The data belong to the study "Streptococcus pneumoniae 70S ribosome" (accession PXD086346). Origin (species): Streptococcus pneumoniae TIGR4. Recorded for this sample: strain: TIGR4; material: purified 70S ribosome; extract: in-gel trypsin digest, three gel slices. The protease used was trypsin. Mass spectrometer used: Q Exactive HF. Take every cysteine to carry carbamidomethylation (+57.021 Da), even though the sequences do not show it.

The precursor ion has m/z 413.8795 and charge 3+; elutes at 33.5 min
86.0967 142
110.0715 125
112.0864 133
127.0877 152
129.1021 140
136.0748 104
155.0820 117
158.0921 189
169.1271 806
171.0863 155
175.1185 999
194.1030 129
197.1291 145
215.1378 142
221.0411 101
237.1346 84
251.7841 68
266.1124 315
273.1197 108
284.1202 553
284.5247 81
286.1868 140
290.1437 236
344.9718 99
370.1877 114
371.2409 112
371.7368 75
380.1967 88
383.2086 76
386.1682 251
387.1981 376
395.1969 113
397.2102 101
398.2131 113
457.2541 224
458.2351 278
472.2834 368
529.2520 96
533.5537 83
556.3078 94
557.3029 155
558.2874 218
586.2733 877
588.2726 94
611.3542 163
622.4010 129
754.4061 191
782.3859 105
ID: RPGSMGPVAPN[Deamidated]R, probability 0.99
Mass error: -1.9 ppm; Bond coverage: 8 of 11; Species: Streptococcus pneumoniae; Precursor neutral mass: 1238.617 Da; Residues whose order the peaks leave open: R1-S4
Peak annotations: 112.0864 = immonium R-NH3, 158.0921 = y1-NH3, 175.1185 = y1, 194.1030 = y3^2, 237.1346 = b2-NH3, 273.1197 = y2-NH3, 290.1437 = y2, 380.1967 = b4-H2O, 387.1981 = y3, 398.2131 = b4, 458.2351 = y4, 529.2520 = b5, 557.3029 = y5, 586.2733 = b6, 782.3859 = b8